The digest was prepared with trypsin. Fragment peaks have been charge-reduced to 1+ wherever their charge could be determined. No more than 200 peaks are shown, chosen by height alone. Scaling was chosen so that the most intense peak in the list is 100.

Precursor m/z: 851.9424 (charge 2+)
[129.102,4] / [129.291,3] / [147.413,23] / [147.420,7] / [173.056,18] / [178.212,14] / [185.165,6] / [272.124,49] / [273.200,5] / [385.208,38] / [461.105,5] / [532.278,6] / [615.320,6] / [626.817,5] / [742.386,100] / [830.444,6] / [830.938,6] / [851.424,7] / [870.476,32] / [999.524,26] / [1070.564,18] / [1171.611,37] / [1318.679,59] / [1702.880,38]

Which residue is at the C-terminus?
Arginine, written R.

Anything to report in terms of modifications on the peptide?
Yes. Modification(s): carbamylation on the N-terminus.

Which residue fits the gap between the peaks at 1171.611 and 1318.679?
Peak-to-peak difference 147.068; matches phenylalanine (F), residue mass 147.068.

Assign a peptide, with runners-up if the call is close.
(+43.01)-EVIFTAEKPPNSATR
Conf.: probable

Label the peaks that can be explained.
742.386 -> y(7) | 1318.679 -> y(12) | 272.124 -> b(2) | 1702.880 -> prec | 385.208 -> b(3) | 1171.611 -> y(11) | 870.476 -> y(8) | 999.524 -> y(9) | 173.056 -> b(1) | 1070.564 -> y(10) | 532.278 -> b(4) | 615.320 -> b(5)-H2O | 626.817 -> b(11)-NH3++

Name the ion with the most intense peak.
m/z 742.386 represents y(7), namely the last 7 residues (PPNSATR), charge 1+.

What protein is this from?
Staphylococcal nuclease domain-containing protein 1 (LOC113498757, A0A7E5W287, Trichoplusia ni), residues 82 to 96.